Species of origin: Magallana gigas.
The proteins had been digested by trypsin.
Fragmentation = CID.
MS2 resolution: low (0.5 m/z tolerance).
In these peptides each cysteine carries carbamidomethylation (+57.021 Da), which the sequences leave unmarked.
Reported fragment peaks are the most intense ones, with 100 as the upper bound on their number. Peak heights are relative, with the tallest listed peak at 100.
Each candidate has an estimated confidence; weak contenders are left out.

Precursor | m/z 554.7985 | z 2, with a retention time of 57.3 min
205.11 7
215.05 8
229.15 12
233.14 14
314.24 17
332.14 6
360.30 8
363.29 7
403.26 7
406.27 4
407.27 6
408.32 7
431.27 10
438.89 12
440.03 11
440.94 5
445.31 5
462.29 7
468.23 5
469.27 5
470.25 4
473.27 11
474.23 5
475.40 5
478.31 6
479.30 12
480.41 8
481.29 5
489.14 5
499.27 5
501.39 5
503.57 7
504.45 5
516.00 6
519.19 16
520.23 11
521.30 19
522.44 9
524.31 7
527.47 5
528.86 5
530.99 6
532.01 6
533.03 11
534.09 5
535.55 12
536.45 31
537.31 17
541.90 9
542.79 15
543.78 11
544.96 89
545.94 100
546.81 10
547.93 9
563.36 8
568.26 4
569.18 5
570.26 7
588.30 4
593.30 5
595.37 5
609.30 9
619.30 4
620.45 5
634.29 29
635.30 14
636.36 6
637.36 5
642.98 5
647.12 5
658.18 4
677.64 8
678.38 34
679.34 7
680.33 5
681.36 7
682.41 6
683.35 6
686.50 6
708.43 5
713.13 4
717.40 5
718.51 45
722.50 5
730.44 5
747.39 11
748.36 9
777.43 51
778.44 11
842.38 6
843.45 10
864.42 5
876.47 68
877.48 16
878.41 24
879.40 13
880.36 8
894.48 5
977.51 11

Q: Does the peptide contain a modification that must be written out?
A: No, none.

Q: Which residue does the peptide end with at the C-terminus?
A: Residue: lysine (K).

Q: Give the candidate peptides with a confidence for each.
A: MTVVDTTITK (confident)

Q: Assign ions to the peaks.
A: 205.11 a2, 215.05 b2-H2O, 233.14 b2, 314.24 b3-H2O, 332.14 b3, 403.26 a4, 431.27 b4, 438.89 y8++, 462.29 y4, 545.94 precursor-H2O++, 563.36 y5, 678.38 y6, 679.34 y6 isotope, 730.44 b7-H2O, 777.43 y7, 778.44 y7 isotope, 843.45 b8-H2O, 876.47 y8, 877.48 y8 isotope, 977.51 y9

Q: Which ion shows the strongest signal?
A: The ion precursor-H2O++ accounts for m/z 545.94: the whole peptide after loss of water.